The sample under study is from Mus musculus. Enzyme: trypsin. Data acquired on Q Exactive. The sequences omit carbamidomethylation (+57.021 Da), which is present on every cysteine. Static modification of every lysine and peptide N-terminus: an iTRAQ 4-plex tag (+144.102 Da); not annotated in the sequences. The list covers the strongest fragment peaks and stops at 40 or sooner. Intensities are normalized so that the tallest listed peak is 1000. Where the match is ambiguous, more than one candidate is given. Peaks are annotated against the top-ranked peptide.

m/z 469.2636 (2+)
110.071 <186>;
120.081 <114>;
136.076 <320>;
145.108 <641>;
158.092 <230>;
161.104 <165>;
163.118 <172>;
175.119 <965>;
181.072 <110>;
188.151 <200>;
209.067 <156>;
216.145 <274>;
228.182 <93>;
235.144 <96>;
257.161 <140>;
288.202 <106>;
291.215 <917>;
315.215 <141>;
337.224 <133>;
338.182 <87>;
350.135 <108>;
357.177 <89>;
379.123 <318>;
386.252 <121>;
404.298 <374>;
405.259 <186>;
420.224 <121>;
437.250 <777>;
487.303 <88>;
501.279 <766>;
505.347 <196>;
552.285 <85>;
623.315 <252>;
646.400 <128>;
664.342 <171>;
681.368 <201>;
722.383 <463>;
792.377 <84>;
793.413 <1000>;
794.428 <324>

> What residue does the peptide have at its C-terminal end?
The residue is arginine (R).

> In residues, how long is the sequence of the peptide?
7 residues.

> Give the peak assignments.
175.119: y1+
437.250: y3+
501.279: b4+
145.108: tag ion
722.383: y6+
136.076: Y immonium
216.145: b1+
623.315: y5+
158.092: y1-NH3+
188.151: a1+
664.342: b5+
315.215: b2+
257.161: y2-NH3+
386.252: b3+
420.224: y3-NH3+
350.135: int. ADY

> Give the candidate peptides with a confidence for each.
AVADYVR, secure

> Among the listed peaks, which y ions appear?
y1, y3, y5 and y6.